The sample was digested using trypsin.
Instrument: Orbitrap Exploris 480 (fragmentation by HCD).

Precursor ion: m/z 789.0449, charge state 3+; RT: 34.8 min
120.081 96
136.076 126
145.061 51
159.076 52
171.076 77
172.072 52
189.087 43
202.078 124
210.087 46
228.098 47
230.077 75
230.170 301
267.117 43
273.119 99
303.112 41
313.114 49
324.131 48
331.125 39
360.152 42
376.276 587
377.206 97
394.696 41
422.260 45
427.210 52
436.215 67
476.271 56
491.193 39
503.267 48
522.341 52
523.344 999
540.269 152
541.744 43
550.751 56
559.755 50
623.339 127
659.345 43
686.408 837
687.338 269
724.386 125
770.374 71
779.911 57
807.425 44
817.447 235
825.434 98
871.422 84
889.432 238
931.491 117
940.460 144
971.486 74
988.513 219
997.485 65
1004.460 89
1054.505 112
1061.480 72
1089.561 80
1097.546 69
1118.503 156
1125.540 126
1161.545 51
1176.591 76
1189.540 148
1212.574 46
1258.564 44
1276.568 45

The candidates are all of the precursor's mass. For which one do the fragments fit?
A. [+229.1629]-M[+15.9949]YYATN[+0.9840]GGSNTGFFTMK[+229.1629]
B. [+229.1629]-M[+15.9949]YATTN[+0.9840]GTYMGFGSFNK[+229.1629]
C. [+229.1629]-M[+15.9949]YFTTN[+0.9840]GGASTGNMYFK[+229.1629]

Selected: C, [+229.1629]-M[+15.9949]YFTTN[+0.9840]GGASTGNMYFK[+229.1629]. How many b and y ions does each candidate match? 3 for A, 3 for B and 17 for C.

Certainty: 0.99
Fragment assignments: 120.081 (F immonium), 136.076 (Y immonium), 159.076 (int(AS)), 171.076 (int(ST-H2O)), 172.072 (int(GN)), 189.087 (int(ST)), 230.077 (int(N[+0.9840]GG)), 230.170 (cleaved tag), 273.119 (int(TGN)), 303.112 (int(GNM)), 331.125 (int(TN[+0.9840]GG)), 360.152 (int(STGN)), 376.276 (y_1), 377.206 (b_1), 476.271 (b_2-CH4SO), 523.344 (y_2), 540.269 (b_2), 623.339 (b_3-CH4SO), 659.345 (a_3), 686.408 (y_3), 687.338 (b_3), 724.386 (b_4-CH4SO), 770.374 (b_4-H2O), 817.447 (y_4), 825.434 (b_5-CH4SO), 871.422 (b_5-H2O), 889.432 (b_5), 931.491 (y_5), 940.460 (b_6-CH4SO), 971.486 (y_6-NH3), 988.513 (y_6), 997.485 (b_7-CH4SO), 1004.460 (b_6), 1054.505 (b_8-CH4SO), 1061.480 (b_7), 1089.561 (y_7), 1118.503 (b_8), 1125.540 (b_9-CH4SO), 1161.545 (a_9), 1176.591 (y_8), 1189.540 (b_9), 1212.574 (b_10-CH4SO), 1258.564 (b_10-H2O), 1276.568 (b_10)